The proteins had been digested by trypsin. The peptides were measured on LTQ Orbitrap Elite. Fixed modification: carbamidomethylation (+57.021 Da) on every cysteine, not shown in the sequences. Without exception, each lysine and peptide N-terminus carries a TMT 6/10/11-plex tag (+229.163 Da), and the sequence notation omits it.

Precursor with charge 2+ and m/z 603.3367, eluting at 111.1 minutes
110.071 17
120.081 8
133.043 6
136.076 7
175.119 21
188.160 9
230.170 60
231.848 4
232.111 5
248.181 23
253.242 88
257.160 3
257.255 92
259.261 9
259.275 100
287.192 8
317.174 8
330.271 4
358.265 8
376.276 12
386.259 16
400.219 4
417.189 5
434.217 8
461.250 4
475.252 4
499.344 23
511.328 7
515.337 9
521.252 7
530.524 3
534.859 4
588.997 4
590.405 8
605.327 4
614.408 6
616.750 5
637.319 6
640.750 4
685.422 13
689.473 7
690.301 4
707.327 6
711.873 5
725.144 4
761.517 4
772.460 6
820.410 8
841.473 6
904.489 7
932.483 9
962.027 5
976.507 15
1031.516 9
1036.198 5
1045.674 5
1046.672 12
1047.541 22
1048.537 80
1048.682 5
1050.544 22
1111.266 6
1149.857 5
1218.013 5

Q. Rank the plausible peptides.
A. GVIWSCVR
Match confidence: very strong
Other possibilities: nothing close

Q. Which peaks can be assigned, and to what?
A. 133.043 = imm(C(cam)), 175.119 = y1, 230.170 = whole tag, 257.160 = y2-NH3, 287.192 = b1, 358.265 = a2, 386.259 = b2, 417.189 = y3-NH3, 434.217 = y3, 499.344 = b3, 521.252 = y4, 685.422 = b4, 690.301 = y5-NH3, 707.327 = y5, 772.460 = b5, 820.410 = y6, 904.489 = a6, 932.483 = b6

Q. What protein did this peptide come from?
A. Dynein heavy chain, axonemal (MGAL_10B002493, A0A8B6FN07), residues 3577 to 3584.

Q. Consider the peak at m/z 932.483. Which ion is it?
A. The peak at m/z 932.483 is b6: the first 6 residues (GVIWSC), charge 1+.